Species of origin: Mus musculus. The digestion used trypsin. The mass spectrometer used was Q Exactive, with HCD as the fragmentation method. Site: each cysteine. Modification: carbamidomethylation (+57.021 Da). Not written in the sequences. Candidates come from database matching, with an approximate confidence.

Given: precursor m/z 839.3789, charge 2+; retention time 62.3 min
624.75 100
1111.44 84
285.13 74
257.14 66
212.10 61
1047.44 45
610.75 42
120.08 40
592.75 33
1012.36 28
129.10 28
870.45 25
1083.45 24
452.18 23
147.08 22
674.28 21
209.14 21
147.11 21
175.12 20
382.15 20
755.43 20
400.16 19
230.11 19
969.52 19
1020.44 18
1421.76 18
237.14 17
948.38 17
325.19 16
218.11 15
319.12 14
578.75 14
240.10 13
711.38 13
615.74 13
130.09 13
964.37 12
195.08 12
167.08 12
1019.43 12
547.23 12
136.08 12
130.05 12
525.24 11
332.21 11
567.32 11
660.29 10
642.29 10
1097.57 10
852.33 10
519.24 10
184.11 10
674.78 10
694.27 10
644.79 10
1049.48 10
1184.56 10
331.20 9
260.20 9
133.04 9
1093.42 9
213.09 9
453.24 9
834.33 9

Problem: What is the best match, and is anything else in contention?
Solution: HFDFM[+15.9949]GTCVHVLAQ
Certainty: 99%

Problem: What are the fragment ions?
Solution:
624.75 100 b(10)²⁺
1111.44 84 b(9)
285.13 74 b(2)
257.14 66 a(2)
212.10 61 ?
1047.44 45 b(9)-CH4SO
610.75 42 ?
120.08 40 imm F
592.75 33 ?
1012.36 28 b(8)
129.10 28 ?
870.45 25 ?
1083.45 24 a(9)
452.18 23 ?
147.08 22 y(1)
674.28 21 b(11)²⁺
209.14 21 int VH-CO
147.11 21 ?
175.12 20 ?
382.15 20 b(3)-H2O
755.43 20 ?
400.16 19 b(3)
230.11 19 ?
969.52 19 ?
1020.44 18 ?
1421.76 18 ?
237.14 17 int VH
948.38 17 ?
325.19 16 ?
218.11 15 y(2)
319.12 14 ?
578.75 14 ?
240.10 13 ?
711.38 13 ?
615.74 13 b(10)-H2O²⁺
130.09 13 ?
964.37 12 ?
195.08 12 ?
167.08 12 ?
1019.43 12 ?
547.23 12 b(4)
136.08 12 ?
130.05 12 y(1)-NH3
525.24 11 ?
332.21 11 ?
567.32 11 y(5)
660.29 10 ?
642.29 10 ?
1097.57 10 ?
852.33 10 b(7)
519.24 10 a(4)
184.11 10 ?
674.78 10 ?
694.27 10 b(5)
644.79 10 ?
1049.48 10 ?
1184.56 10 ?
331.20 9 y(3)
260.20 9 ?
133.04 9 imm C(cam)
1093.42 9 b(9)-H2O
213.09 9 ?
453.24 9 ?
834.33 9 b(7)-H2O

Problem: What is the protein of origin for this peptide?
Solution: Mucin-2 (Fcgbpl1, E9PVG8), residues 849 to 862.

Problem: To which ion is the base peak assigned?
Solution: m/z 624.75 is identified as b(10)²⁺, representing the first 10 residues (HFDFMGTCVH), charge 2+.

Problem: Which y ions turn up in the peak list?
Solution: y1, y2, y3 and y5.